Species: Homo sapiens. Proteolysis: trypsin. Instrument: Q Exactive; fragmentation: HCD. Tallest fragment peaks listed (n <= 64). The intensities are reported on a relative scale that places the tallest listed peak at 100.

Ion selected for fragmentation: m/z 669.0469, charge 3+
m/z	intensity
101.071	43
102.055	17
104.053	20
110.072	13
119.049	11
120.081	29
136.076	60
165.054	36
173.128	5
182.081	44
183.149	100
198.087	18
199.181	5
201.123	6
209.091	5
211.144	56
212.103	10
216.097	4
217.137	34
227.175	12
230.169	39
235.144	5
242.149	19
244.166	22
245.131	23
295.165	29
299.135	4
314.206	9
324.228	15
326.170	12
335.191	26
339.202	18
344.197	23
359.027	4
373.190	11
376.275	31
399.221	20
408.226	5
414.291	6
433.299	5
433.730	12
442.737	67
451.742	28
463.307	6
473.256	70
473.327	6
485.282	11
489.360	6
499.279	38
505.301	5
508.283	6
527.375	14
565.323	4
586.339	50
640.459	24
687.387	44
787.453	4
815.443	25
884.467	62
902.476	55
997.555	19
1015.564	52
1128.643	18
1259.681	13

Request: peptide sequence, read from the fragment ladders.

Neutral mass 2004.119 Da (precursor m/z 669.0469, 3+).

y series, read from the C-terminus, starting from water plus a proton (19.018):
y1 182.081: +163.063 = Y
y2 295.165: +113.084 = L/I
y4 505.301: +210.136 = a mass that would fit L/I + P
What remains between the final y ion and the whole peptide (MH+)? 1499.83 = residues left unassigned

The b series goes from the N-terminus, and its starting value is a proton (1.007):
b2 473.256: +472.249 = a mass that would fit D + Q, or E + N, or G + W, after taking off the terminal +229.16
b3 586.339: +113.083 = L/I
b4 687.387: +101.048 = T
b5 815.443: +128.056 = Q
b6 902.476: +87.033 = S
b7 1015.564: +113.088 = L/I
b8 1128.643: +113.079 = L/I
b9 1259.681: +131.038 = M

b 1259.681 plus y 505.301 differs from the neutral mass plus two protons by 241.15 = a mass that would fit L/I + Q

Sequence with mass gaps: [gap 472.249]LTQSLLM[gap 241.15][gap 210.136]LY. Each L may be isoleucine.

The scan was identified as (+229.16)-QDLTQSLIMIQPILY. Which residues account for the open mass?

472.249 = (+229.16)-QD (calculated 472.248)
241.15 = IQ (calculated 241.143)
210.136 = PI (calculated 210.137)
Its calculated mass is 2004.117 Da, and the precursor gives 2004.119.

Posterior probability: 99%
Peak labels:
| m/z | ion |
|---|---|
| 101.071 | imm(Q) |
| 104.053 | imm(M) |
| 136.076 | imm(Y) |
| 182.081 | y1 |
| 230.169 | cleaved tag |
| 295.165 | y2 |
| 314.206 | int(SLI) |
| 324.228 | int(PIL) |
| 339.202 | int(IQP) |
| 373.190 | int(MIQ) |
| 473.256 | b2 |
| 505.301 | y4 |
| 586.339 | b3 |
| 687.387 | b4 |
| 787.453 | a5 |
| 815.443 | b5 |
| 884.467 | b6-H2O |
| 902.476 | b6 |
| 997.555 | b7-H2O |
| 1015.564 | b7 |
| 1128.643 | b8 |
| 1259.681 | b9 |